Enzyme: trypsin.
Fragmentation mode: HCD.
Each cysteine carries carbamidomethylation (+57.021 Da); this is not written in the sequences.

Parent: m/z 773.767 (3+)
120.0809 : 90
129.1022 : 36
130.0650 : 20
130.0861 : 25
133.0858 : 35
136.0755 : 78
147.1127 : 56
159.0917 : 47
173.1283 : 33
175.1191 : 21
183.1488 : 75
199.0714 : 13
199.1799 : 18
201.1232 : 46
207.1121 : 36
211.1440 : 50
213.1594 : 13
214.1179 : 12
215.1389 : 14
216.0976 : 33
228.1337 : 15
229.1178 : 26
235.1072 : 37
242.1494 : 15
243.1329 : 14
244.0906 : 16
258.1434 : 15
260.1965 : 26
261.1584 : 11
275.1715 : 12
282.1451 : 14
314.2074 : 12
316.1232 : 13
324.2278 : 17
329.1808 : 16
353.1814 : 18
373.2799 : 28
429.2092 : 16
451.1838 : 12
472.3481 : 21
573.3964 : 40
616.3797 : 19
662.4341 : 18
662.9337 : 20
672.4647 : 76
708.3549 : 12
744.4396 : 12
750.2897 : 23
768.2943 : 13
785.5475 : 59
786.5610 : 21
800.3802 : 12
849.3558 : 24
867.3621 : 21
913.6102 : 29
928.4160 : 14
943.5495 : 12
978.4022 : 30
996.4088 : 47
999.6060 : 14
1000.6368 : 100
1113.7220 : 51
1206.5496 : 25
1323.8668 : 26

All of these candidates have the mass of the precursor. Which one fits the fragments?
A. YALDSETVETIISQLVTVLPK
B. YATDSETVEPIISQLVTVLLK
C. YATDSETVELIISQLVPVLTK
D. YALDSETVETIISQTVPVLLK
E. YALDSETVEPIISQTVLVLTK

It is B, YATDSETVEPIISQLVTVLLK. The number of matched b and y ions is 2 for A, 16 for B, 8 for C, 5 for D and 4 for E.

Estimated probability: 99%
Labelled peaks: 129.10 is y1-H2O, 130.09 is y1-NH3, 136.08 is immonium Y, 147.11 is y1, 173.13 is int(TV-CO), 183.15 is int(PI-CO), 201.12 is int(TV), 207.11 is a2, 211.14 is int(PI), 213.16 is int(LV), 216.10 is int(SQ), 229.12 is int(VE), 235.11 is b2, 242.15 is int(QL), 260.20 is y2, 314.21 is int(IIS), 324.23 is int(PII), 329.18 is int(ISQ), 373.28 is y3, 451.18 is b4, 472.35 is y4, 573.40 is y5, 662.43 is y12²⁺, 662.93 is y12²⁺ M+1, 672.46 is y6, 750.29 is b7-H2O, 785.55 is y7, 849.36 is b8-H2O, 913.61 is y8, 978.40 is b9-H2O, 996.41 is b9, 1000.64 is y9, 1113.72 is y10, 1206.55 is b11, 1323.87 is y12